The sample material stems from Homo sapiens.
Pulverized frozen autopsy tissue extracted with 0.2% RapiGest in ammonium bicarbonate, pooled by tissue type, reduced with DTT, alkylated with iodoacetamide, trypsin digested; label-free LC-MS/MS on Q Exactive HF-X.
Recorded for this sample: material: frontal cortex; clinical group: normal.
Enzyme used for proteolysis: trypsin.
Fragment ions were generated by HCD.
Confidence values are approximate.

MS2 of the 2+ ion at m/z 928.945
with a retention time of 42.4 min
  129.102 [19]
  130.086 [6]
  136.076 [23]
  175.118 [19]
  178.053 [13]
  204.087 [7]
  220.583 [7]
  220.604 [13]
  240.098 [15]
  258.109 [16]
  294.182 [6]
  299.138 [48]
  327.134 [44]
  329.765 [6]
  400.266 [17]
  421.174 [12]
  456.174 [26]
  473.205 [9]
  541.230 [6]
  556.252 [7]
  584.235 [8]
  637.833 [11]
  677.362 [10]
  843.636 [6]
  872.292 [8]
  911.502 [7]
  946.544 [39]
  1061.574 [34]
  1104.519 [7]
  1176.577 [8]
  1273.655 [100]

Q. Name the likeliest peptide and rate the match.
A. YYEQPDN(deam)GVLNYPKR (very strong)

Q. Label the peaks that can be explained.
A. 136.076 -> immonium Y | 175.118 -> y1 | 240.098 -> EQ-H2O internal | 258.109 -> EQ internal | 299.138 -> a2 | 327.134 -> b2 | 400.266 -> y3 | 421.174 -> YEQ internal | 456.174 -> b3 | 584.235 -> b4 | 677.362 -> y5 | 946.544 -> y8 | 1061.574 -> y9 | 1273.655 -> y11

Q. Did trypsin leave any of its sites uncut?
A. The count is 1, after K14.

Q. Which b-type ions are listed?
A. b2, b3 and b4.

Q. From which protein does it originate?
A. Sodium/potassium-transporting ATPase subunit beta-2 (ATP1B2, P14415), residues 134 to 148.

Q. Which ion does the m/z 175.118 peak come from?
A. The signal at m/z 175.118 corresponds to y1, namely the last residue (R), charge 1+.